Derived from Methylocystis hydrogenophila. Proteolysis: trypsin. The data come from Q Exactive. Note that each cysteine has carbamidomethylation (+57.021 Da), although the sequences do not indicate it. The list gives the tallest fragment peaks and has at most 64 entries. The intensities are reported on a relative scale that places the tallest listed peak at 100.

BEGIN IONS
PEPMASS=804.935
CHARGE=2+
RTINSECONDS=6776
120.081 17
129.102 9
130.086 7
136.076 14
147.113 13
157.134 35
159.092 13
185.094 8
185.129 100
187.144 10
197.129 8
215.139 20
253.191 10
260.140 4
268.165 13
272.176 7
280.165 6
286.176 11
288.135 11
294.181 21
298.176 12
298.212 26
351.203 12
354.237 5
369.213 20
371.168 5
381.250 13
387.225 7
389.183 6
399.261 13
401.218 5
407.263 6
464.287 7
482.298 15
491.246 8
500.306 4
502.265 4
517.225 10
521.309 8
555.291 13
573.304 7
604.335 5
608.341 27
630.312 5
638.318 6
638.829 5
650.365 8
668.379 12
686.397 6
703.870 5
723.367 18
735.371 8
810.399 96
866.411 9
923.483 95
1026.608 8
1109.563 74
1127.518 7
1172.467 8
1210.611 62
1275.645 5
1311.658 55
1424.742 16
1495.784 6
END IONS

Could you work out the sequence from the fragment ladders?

A neutral mass of 1607.855 Da follows from the precursor at m/z 804.935 with charge 2+.

We read the y series from the C-terminus, starting from water plus a proton (19.018):
y1 147.113: +128.095 = K
y2 294.181: +147.068 = F
y3 407.263: +113.082 = L/I
y4 521.309: +114.046 = N
y5 608.341: +87.032 = S
y6 723.367: +115.026 = D
y7 810.399: +87.032 = S
y8 923.483: +113.084 = L/I
y9 1109.563: +186.080 = W
y10 1210.611: +101.048 = T
y11 1311.658: +101.047 = T
y12 1424.742: +113.084 = L/I
y13 1495.784: +71.042 = A
Spacing between the final y ion and MH+: 113.08 = L/I

From the N-terminus, the b series, with one proton (1.007) as its origin:
b2 185.129: +184.122 = tentatively A + L/I, order unknown
b3 298.212: +113.083 = L/I
b4 399.261: +101.049 = T
b5 500.306: +101.045 = T

Sequence matched: IALTTWLSDSNLFK (theoretical mass 1607.856 Da). The masses do not tell L from I, so that choice is not read from the ladders.

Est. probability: 99%
Matched peaks: 120.081 [F immonium]; 129.102 [y1-H2O]; 130.086 [y1-NH3]; 147.113 [y1]; 157.134 [a2]; 159.092 [W immonium]; 185.129 [b2]; 187.144 [int. LT-CO]; 197.129 [int. LT-H2O]; 215.139 [int. LT]; 260.140 [int. TW-CO]; 268.165 [int. ALT-H2O]; 286.176 [int. ALT]; 288.135 [int. TW]; 294.181 [y2]; 298.212 [b3]; 381.250 [b4-H2O]; 387.225 [int. ALTT]; 389.183 [int. TTW]; 399.261 [b4]; 401.218 [int. TWL]; 407.263 [y3]; 482.298 [b5-H2O]; 500.306 [b5]; 502.265 [int. LTTW]; 521.309 [y4]; 608.341 [y5]; 668.379 [b6-H2O]; 703.870 [y12-H2O 2+]; 723.367 [y6]; 810.399 [y7]; 923.483 [y8]; 1109.563 [y9]; 1210.611 [y10]; 1311.658 [y11]; 1424.742 [y12]; 1495.784 [y13]